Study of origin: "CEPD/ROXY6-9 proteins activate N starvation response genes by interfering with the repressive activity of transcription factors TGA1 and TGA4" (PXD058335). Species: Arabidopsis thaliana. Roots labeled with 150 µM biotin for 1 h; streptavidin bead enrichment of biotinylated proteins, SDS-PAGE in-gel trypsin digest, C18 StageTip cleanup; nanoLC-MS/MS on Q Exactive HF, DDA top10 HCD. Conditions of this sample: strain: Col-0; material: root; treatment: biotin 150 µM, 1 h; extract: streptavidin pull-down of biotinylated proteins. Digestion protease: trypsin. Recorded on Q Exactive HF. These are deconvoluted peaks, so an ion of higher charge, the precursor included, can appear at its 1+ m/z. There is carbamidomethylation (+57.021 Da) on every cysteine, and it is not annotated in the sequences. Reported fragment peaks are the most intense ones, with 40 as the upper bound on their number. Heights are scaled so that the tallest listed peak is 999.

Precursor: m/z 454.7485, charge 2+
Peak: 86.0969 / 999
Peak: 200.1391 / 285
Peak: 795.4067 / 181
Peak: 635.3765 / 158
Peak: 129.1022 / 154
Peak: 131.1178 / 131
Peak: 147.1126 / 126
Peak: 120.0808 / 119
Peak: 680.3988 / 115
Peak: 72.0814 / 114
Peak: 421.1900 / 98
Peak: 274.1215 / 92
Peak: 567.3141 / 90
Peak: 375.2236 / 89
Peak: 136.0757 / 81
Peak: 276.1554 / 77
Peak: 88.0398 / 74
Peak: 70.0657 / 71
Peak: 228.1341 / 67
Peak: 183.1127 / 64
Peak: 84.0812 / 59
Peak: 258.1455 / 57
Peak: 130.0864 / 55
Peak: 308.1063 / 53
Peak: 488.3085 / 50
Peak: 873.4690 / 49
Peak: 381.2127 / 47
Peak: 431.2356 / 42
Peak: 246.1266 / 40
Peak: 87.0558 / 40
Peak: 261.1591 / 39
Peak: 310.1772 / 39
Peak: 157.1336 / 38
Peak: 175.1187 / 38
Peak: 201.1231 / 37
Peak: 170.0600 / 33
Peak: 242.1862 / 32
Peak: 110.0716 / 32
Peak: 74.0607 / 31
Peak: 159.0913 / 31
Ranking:
#1 ICFIVEK	95%
Formula: C42H69N9O11S
Explained intensity: 64%
Residues whose order the peaks leave open: none
Peak labels:
86.0969	imm(L/I)
795.4067	y(6)
635.3765	y(5)
129.1022	y(1)-18
147.1126	y(1)
120.0808	imm(F)
72.0814	imm(V)
421.1900	b(3)
274.1215	b(2)
375.2236	y(3)
276.1554	y(2)
84.0812	imm(K-17)
258.1455	y(2)-18
130.0864	y(1)-17
308.1063	int. CF
488.3085	y(4)
246.1266	a(2)
261.1591	int. FI